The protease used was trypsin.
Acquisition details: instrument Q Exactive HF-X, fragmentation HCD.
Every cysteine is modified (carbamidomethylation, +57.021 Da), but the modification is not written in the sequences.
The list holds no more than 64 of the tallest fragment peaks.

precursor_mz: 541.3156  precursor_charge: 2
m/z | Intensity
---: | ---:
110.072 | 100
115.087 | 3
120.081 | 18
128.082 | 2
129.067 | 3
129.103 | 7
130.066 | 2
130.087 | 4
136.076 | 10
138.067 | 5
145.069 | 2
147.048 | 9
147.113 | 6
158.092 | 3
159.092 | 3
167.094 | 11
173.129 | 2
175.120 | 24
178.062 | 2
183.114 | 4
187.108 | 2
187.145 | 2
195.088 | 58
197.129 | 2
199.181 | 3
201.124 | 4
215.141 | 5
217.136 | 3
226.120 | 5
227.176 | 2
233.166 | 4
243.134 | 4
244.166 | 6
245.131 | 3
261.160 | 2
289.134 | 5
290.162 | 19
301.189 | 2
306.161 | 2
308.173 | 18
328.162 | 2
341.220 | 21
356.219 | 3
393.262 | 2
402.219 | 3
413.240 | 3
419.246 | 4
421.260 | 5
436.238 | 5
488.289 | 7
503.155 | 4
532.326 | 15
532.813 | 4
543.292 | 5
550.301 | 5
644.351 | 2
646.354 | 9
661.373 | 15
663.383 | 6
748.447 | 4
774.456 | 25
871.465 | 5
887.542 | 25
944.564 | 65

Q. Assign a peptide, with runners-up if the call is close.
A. HGLLEILMR 99%

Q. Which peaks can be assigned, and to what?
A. y1 = 175.120, y2 = 306.161, y3 = 419.246, y4 = 532.326, y5 = 661.373, y6 = 774.456, y7 = 887.542, y8 = 944.564, b2 = 195.088, b3 = 308.173, b4 = 421.260, b5 = 550.301, b6 = 663.383, y1-NH3 = 158.092, y2-NH3 = 289.134, y3-NH3 = 402.219, y5-NH3 = 644.351, b3-H2O = 290.162, a2 = 167.094, a4 = 393.262, internal LL-CO = 199.181, internal LE-CO = 215.141, internal LM-CO = 217.136, internal LL = 227.176, internal LE = 243.134, internal LM = 245.131, internal LLE = 356.219, internal GLLE = 413.240, immonium H = 110.072

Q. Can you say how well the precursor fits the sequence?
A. Theory gives m/z 541.3130; the error is then +4.9 ppm.